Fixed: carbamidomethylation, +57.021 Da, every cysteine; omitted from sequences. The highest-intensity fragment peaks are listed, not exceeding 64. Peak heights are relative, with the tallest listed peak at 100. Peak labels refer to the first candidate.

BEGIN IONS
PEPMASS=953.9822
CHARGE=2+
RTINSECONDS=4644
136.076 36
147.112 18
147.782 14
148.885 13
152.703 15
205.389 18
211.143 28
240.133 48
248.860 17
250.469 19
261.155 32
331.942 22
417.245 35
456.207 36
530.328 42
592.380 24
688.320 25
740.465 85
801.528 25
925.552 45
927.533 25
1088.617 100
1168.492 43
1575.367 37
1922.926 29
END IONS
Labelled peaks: 147.112 y1, 261.155 y2, 417.245 y4, 530.328 y5, 740.465 y7, 925.552 y10, 1088.617 y11, 240.133 b2, 456.207 b4, 211.143 internal PL, 136.076 Y immonium
Call: (-17.03)-QKTDYAEYGGAPLLGVNK
Est. probability: 99%
Competing matches: none close
Modifications: cyclisation to pyroglutamate on the N-terminus; Molecular formula: C86H131N21O28; Calculated monoisotopic mass: 1905.9472 Da; Mass error: +1.4 ppm; Explained intensity: 61%; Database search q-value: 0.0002; Source protein: Phosphate acyltransferase (plsX, O24993); Location: 268-285; Protein's organism: Helicobacter pylori; Order not shown by the fragments: Q1-K2, T3-D4, Y5-E7, G9-A11, P12-L13, G15-V16

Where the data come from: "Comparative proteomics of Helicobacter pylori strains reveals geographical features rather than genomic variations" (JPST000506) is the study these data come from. Conditions of this sample: organism: Helicobacter pylori. Protein digestion was performed with trypsin.